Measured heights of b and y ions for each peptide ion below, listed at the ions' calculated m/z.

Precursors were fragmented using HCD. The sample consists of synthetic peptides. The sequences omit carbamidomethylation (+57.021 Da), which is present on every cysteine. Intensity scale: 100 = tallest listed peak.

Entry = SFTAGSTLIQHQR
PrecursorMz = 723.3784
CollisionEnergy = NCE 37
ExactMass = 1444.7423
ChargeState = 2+
Mass,Int.,assignment
175.119,33,y1
235.108,40,b2
303.178,22,y2
336.155,27,b3
440.236,22,y3
568.295,46,y4
681.379,54,y5
794.463,17,y6
895.511,22,y7
982.543,51,y8
1039.564,100,y9
1110.601,74,y10
1211.649,41,y11
//

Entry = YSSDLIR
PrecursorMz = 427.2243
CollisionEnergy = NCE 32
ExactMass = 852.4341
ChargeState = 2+
Mass,Int.,assignment
175.119,24,y1
251.103,11,b2
288.203,8,y2
401.287,42,y3
516.314,13,y4
603.346,73,y5
690.378,100,y6
//

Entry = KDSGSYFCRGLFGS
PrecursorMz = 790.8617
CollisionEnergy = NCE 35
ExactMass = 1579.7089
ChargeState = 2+
Mass,Int.,assignment
106.050,10,y1
163.071,16,y2
244.129,100,b2
310.140,16,y3
331.161,39,b3
388.183,13,b4
475.215,10,b5
551.243,6,b9++
579.753,16,b10++
638.278,16,b6
709.830,23,b12++
738.340,13,b13++
785.346,6,b7
796.377,58,y7
943.445,90,y8
1101.478,3,b9
1106.509,58,y9
1158.500,10,b10
1193.541,32,y10
1250.562,48,y11
1271.584,6,b11
1337.594,100,y12
1452.621,55,y13
//

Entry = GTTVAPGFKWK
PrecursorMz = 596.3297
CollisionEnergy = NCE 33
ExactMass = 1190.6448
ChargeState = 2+
Mass,Int.,assignment
147.113,5,y1
159.076,5,b2
260.124,8,b3
333.192,10,y2
359.193,9,b4
381.719,18,y6++
417.237,10,y7++
430.237,23,b9++
461.287,8,y3
466.771,2,y8++
517.295,4,y9++
608.355,3,y4
665.377,8,y5
762.430,100,y6
833.467,56,y7
932.535,12,y8
1033.583,7,y9
1045.547,1,b10
//

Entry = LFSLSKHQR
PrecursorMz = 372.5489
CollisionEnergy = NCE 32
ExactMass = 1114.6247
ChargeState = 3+
Mass,Int.,assignment
175.119,23,y1
220.622,9,y3++
261.160,6,b2
284.669,6,y4++
303.178,23,y2
328.185,31,y5++
348.192,2,b3
384.727,21,y6++
428.243,50,y7++
440.236,73,y3
501.778,18,y8++
568.331,26,y4
655.363,100,y5
768.448,17,y6
855.480,11,y7
//

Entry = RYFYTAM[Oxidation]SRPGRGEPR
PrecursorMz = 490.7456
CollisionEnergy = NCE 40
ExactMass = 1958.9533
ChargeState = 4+
Mass,Int.,assignment
175.119,23,y1
272.172,100,y2
308.842,13,y8+++
320.172,15,b2
337.853,12,y9+++
366.179,1,b5++
384.709,20,y7++
444.226,2,y12+++
458.236,12,y4
467.240,53,b3
506.276,2,y9++
563.604,2,b14+++
579.793,2,y10++
601.958,1,y15+++
630.303,29,b4
731.351,9,b5
768.411,2,y7
780.380,3,b13++
802.388,5,b6
//

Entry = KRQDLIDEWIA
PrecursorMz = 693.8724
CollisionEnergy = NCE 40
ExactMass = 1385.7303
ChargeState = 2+
Mass,Int.,assignment
203.139,26,y2
285.203,11,b2
321.190,6,b5++
377.732,6,b6++
435.246,27,b7++
499.767,8,b8++
528.289,53,b4
641.373,37,b5
649.349,6,b10++
754.457,24,b6
869.484,90,b7
998.527,100,b8
1184.606,19,b9
//

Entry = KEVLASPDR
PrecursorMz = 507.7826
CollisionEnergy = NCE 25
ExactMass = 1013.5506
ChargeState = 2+
Mass,Int.,assignment
175.119,24,y1
258.145,15,b2
357.213,25,b3
379.214,1,y7++
387.199,12,y3
443.735,2,y8++
470.297,21,b4
474.231,34,y4
541.334,17,b5
545.268,65,y5
628.366,7,b6
658.352,65,y6
757.420,96,y7
840.446,19,b8
886.463,100,y8
//

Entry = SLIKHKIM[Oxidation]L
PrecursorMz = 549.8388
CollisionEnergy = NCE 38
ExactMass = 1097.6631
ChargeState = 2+
Mass,Int.,assignment
132.102,22,y1
201.123,100,b2
279.137,43,y2
314.207,8,b3
354.232,12,b6++
392.221,16,y3
393.239,16,y6++
410.774,10,b7++
449.781,16,y7++
520.316,45,y4
579.361,7,b5
657.375,71,y5
707.456,19,b6
785.470,45,y6
820.540,7,b7
898.554,15,y7
//